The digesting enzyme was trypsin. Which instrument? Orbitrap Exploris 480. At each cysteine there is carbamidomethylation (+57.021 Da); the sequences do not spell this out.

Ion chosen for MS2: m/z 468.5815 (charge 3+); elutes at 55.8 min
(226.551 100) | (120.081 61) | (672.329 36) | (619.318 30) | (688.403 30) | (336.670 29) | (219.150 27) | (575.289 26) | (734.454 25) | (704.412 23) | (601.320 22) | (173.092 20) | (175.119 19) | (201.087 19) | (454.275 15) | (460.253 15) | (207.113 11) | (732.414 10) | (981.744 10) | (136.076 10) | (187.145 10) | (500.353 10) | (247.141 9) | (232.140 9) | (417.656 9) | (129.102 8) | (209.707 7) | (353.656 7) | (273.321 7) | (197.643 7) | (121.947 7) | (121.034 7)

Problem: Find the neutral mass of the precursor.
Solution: 1402.723 Da, from (m/z − 1.00728) × 3.

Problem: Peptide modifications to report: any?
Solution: Modifications to report: none.

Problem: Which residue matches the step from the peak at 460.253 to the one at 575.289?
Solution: Delta = 115.036; match: aspartate (D) (residue mass 115.027).

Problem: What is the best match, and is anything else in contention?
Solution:
1. RVEFSLPDVEGR [confident]

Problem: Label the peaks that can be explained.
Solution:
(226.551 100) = ? | (120.081 61) = b2-NH3++ | (672.329 36) = y6 | (619.318 30) = b5 | (688.403 30) = ? | (336.670 29) = y6++ | (219.150 27) = ? | (575.289 26) = y5 | (734.454 25) = ? | (704.412 23) = a6 | (601.320 22) = b5-H2O | (173.092 20) = ? | (175.119 19) = y1 | (201.087 19) = ? | (454.275 15) = ? | (460.253 15) = y4 | (207.113 11) = ? | (732.414 10) = b6 | (981.744 10) = ? | (136.076 10) = ? | (187.145 10) = ? | (500.353 10) = ? | (247.141 9) = ? | (232.140 9) = y2 | (417.656 9) = ? | (129.102 8) = ? | (209.707 7) = ? | (353.656 7) = ? | (273.321 7) = ? | (197.643 7) = ? | (121.947 7) = ? | (121.034 7) = ?

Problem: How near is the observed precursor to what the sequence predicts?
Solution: Calculated m/z 468.5808 implies an error of +1.6 ppm.